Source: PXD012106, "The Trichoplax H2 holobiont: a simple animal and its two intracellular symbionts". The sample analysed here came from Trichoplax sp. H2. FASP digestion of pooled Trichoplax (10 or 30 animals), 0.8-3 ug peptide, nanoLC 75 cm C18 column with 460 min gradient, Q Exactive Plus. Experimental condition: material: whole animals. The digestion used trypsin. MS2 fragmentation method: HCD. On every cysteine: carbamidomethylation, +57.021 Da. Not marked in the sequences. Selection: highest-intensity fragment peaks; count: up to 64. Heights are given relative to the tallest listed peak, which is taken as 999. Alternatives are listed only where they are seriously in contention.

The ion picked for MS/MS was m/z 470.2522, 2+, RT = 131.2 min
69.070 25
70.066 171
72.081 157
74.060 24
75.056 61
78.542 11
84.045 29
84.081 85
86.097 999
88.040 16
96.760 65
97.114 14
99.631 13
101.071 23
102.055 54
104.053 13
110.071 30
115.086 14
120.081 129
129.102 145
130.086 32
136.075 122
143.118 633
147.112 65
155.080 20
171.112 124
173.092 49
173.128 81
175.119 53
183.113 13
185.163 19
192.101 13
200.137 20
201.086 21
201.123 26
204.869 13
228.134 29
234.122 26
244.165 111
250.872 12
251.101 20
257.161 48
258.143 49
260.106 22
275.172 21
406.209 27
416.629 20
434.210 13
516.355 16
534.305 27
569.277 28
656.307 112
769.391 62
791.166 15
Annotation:
y1+	147.112
y2+	275.172
y3+	406.209
y4+	569.277
y5+	656.307
y6+	769.391
b2+	171.112
y1-H2O+	129.102
y1-NH3+	130.086
y2-H2O+	257.161
y2-NH3+	258.143
a2+	143.118
internal IS-CO	173.128
internal IS-H2O	183.113
internal IS	201.123
internal SY	251.101
internal MQ	260.106
Imm-Q-NH3	84.045
Imm-K-NH3	84.081
Imm-L/I	86.097
Imm-Q	101.071
Imm-M	104.053
Imm-Y	136.075
Proposed sequence: GIISYMQK
How sure: high
Close rivals: none found
Modified residues: none | Precursor mass error: +0.3 ppm | Matched intensity: 69% | Bond coverage: 6 of 7 | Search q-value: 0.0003 | Protein match: Protein disulfide-isomerase (TRIADDRAFT_63251, B3RSE4) | Residues whose order the peaks leave open: G1-I2